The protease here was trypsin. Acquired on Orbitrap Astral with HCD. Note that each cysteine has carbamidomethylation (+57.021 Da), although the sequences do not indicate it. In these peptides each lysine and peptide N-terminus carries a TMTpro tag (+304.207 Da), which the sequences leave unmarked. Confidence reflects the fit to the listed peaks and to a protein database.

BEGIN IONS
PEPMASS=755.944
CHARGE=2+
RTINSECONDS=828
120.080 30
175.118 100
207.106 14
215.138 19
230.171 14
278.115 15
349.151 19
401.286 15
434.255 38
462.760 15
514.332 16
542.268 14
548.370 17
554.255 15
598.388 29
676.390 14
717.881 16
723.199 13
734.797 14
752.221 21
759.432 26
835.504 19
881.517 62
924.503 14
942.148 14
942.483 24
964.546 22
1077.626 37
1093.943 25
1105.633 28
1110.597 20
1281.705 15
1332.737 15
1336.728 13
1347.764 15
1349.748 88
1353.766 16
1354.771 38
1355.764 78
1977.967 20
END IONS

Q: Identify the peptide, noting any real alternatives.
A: EIETFVSLLR
P(correct): 0.99
Close rivals: none found

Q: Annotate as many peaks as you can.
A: 175.118 y1, 434.255 b1, 1077.626 y9, 120.080 Imm-F, 964.546 y8, 1110.597 b7, 835.504 y7, 401.286 y3, 676.390 b3, 924.503 b5